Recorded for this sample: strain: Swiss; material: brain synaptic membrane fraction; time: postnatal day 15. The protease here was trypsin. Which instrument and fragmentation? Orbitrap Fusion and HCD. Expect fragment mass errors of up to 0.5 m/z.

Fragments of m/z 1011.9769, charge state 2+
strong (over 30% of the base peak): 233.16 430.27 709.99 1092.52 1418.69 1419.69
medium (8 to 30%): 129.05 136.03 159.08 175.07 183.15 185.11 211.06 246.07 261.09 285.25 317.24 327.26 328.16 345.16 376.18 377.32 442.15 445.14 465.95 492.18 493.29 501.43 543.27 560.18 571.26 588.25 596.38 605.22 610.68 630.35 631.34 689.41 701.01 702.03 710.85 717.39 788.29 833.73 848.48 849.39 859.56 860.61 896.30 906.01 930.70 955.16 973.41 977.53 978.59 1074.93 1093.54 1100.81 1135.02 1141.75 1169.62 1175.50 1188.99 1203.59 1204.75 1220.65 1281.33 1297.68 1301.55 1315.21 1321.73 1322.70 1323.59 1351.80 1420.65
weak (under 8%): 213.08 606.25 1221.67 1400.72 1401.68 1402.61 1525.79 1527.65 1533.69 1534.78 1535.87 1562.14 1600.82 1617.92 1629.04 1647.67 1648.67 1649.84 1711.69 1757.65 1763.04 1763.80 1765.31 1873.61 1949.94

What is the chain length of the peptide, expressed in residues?
It has 18 residues.

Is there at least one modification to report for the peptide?
No reportable modification.

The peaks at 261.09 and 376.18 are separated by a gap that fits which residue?
The two peaks differ by 115.09; this matches aspartate (D), residue mass 115.03.

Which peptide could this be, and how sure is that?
{"IFDNDPTQDEMSSLLAAR": "99%"}

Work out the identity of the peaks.
175.07 is y1+; 233.16 is a2+; 246.07 is y2+; 261.09 is b2+; 317.24 is y3+; 376.18 is b3+; 430.27 is y4+; 543.27 is y5+; 588.25 is b5-NH3+; 605.22 is b5+; 606.25 is b5+ isotope; 630.35 is y6+; 701.01 is y13-H2O++; 709.99 is y13++; 717.39 is y7+; 848.48 is y8+; 977.53 is y9+; 978.59 is y9+ isotope; 1092.52 is y10+; 1093.54 is y10+ isotope; 1175.50 is b10+; 1203.59 is y11-NH3+; 1204.75 is y11-NH3+ isotope; 1220.65 is y11+; 1221.67 is y11+ isotope; 1321.73 is y12+; 1322.70 is y12+ isotope; 1400.72 is y13-H2O+; 1401.68 is y13-NH3+; 1418.69 is y13+; 1419.69 is y13+ isotope; 1533.69 is y14+; 1534.78 is y14+ isotope; 1647.67 is y15+; 1648.67 is y15+ isotope

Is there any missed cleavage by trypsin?
No site was missed.

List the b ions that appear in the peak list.
b2, b3, b5 and b10.

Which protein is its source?
Kalirin (Kalrn, A2CG49), residues 1817 to 1834.

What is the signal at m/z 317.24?
It is y3+ at m/z 317.24: the last 3 residues (AAR), charge 1+.